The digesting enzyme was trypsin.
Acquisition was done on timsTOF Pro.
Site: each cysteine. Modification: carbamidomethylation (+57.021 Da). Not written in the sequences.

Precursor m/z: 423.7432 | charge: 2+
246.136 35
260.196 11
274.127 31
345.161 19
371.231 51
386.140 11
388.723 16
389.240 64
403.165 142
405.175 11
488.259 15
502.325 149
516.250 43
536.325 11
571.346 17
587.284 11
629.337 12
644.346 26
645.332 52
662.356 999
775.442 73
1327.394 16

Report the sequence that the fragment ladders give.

Given a precursor m/z of 423.7432 and a charge of 2+, the neutral mass equals 845.472 Da.

The y ions, taken from the C-terminus, build up from water plus a proton (19.018):
y2 260.196: +241.178 = a gap (could be K + L/I, in either order)
y3 389.240: +129.044 = E
y4 502.325: +113.085 = L/I
y5 662.356: +160.031 = C(+57.02)
y6 775.442: +113.086 = L/I
From the final y ion to the full peptide (MH+): 71.04 = A

Starting from a proton (1.007), the b series reads from the N-terminus:
b 345.161: +344.154 = an unread stretch
b 587.284: +242.123 = a gap (could be E + L/I, or K + N, in either order)
Remainder from the last b ion to MH+ minus water: 241.18 = a gap (could be K + L/I, in either order)

Reading, N- to C-terminus: ALCLE{241.178} (unresolved stretches are given as masses). Each L may be isoleucine.

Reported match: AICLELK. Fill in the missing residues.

LK accounts for the 241.178 gap (calc. 241.179).
Calculated mass 845.468 Da; observed 845.472 Da.

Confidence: 0.99
Marked peaks: 662.36 [y5] | 502.33 [y4] | 403.17 [int CLE] | 775.44 [y6] | 389.24 [y3] | 645.33 [y5-NH3] | 371.23 [y3-H2O] | 516.25 [int ICLE] | 644.35 [y5-H2O] | 345.16 [b3] | 587.28 [b5] | 260.20 [y2]